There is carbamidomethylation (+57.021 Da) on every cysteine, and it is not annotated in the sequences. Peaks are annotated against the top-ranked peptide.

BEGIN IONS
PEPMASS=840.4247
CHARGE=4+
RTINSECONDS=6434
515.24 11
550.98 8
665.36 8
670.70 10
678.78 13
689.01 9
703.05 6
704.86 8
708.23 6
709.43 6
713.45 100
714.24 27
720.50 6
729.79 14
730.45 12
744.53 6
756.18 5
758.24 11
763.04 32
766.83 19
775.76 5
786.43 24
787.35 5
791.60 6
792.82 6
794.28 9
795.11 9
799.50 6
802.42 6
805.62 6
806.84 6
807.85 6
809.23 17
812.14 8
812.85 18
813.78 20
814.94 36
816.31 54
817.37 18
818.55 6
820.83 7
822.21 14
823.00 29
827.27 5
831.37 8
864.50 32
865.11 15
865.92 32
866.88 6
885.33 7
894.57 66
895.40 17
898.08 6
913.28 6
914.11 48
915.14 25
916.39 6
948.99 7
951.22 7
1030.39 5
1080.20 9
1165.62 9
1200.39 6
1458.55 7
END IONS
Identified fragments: none made
First choice: no peptide assigned
Measured neutral mass: 3357.670 Da

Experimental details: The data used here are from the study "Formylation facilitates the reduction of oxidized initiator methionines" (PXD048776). The sample was obtained from Escherichia coli. The peptides come from proteins digested with trypsin. How were the ions fragmented? By CID. Low-resolution MS/MS; allow 0.5 m/z on fragment masses.